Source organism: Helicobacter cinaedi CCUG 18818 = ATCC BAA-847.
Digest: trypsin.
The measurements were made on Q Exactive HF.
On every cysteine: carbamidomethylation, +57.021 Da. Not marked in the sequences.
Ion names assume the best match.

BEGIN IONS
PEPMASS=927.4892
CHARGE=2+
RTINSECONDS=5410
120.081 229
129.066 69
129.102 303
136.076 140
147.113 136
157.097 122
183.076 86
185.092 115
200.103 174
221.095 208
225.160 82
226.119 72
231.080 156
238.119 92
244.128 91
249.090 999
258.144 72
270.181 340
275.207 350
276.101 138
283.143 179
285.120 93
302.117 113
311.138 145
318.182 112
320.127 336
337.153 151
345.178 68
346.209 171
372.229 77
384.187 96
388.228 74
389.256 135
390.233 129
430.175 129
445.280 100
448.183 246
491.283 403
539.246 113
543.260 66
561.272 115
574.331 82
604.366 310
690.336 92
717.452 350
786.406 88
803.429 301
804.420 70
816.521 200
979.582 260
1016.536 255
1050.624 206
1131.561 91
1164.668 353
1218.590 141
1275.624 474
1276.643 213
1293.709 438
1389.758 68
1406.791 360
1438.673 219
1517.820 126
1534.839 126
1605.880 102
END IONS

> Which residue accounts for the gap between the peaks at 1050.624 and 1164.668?
The residue mass of asparagine (N) is 114.043, which matches the gap of 114.044.

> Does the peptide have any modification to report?
Yes, the peptide carries oxidation on M1.

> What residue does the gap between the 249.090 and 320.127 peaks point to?
Subtraction gives 71.037, which matches the residue mass of alanine (A) (71.037).

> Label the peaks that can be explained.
{"b2": 249.090, "y11": 1293.709, "y4": 491.283, "y12": 1406.791, "y10": 1164.668, "y2": 275.207, "y6": 717.452, "b3": 320.127, "y5": 604.366, "y1-H2O": 129.102, "y8": 979.582, "b4": 448.183, "a2": 221.095, "y9": 1050.624, "y7": 816.521, "int(AQ)": 200.103, "b2-H2O": 231.080, "immonium Y": 136.076, "y1": 147.113, "y3": 390.233, "b4-H2O": 430.175, "y13-NH3": 1517.820, "y13": 1534.839, "b2-CH4SO": 185.092, "b5": 561.272, "b3-H2O": 302.117, "y14": 1605.880, "b4-CH4SO": 384.187, "int(DK)": 244.128, "y10-NH3++": 574.331, "y3-H2O": 372.229, "int(TDK)": 345.178, "y12-NH3": 1389.758, "b5-H2O": 543.260}

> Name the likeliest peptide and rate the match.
{"M(ox)TAQLENAYVLLTDKK": 0.99}
Apparently also in the isolation window: VGLFYGSDGGVTQEVAQK [z=2] - b2 157.097, b3 270.181, y3 346.209, y4 445.280, y7 803.429, y10 1016.536, y11 1131.561, y12 1218.590, y13 1275.624, y14 1438.673